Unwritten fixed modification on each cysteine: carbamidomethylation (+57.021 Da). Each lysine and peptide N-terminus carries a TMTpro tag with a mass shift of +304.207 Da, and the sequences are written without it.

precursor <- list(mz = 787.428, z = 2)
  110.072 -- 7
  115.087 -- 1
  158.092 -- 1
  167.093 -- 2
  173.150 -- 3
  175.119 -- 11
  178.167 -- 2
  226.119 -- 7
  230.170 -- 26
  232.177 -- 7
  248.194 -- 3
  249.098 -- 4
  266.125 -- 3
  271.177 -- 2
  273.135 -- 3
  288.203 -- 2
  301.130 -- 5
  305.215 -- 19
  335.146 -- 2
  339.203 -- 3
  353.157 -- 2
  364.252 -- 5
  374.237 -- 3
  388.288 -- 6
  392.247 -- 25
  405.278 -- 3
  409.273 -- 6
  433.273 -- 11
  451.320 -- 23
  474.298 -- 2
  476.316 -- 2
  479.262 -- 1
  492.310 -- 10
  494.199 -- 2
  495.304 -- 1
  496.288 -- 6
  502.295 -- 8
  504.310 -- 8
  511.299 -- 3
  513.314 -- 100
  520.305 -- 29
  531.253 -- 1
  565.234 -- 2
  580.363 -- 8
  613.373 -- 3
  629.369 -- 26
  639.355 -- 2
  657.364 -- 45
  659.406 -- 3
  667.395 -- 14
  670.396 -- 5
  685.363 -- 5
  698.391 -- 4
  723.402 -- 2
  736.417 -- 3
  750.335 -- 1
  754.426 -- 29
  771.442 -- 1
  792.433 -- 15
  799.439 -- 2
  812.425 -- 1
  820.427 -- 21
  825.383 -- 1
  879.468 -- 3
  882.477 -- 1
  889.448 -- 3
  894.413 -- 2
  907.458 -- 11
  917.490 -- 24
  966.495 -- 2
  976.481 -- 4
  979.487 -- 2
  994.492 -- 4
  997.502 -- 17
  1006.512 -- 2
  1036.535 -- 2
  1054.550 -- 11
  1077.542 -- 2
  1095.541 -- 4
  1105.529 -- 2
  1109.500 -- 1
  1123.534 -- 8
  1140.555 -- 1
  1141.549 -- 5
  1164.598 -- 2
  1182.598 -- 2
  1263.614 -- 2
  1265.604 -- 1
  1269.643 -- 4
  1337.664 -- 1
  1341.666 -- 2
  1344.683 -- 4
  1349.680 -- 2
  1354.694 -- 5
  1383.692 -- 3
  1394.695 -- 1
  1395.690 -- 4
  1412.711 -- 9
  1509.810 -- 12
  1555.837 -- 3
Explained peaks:
451.320  y1
580.363  y2
667.395  y3
754.426  y4
917.490  y5
1054.550  y6
1182.598  y7
392.247  b1
520.305  b2
657.364  b3
820.427  b4
907.458  b5
994.492  b6
1123.534  b7
736.417  y4-H2O
1036.535  y6-H2O
1164.598  y7-H2O
502.295  b2-H2O
639.355  b3-H2O
889.448  b5-H2O
976.481  b6-H2O
1105.529  b7-H2O
364.252  a1
492.310  a2
629.369  a3
792.433  a4
879.468  a5
966.495  a6
1095.541  a7
266.125  QH internal
273.135  HY-CO internal
301.130  HY internal
110.072  immonium H
305.215  whole tag
Putative IDs:
- SQHYSSEK, 0.99
PTMs: only the fixed ones
Elemental formula: C56[13C]14H110N14[15N]4O22
Bond coverage: 7 of 7
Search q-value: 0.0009
Protein: Monocarboxylate transporter 1 (SLC16A1, P53985)
Protein positions: 290-297
Organism: Homo sapiens
Precursor neutral mass: 1572.841 Da

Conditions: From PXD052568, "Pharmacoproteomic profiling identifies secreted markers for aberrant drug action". The biological source of the sample is Homo sapiens. Experimental condition: strain: HepaRG. Digestion protease: trypsin.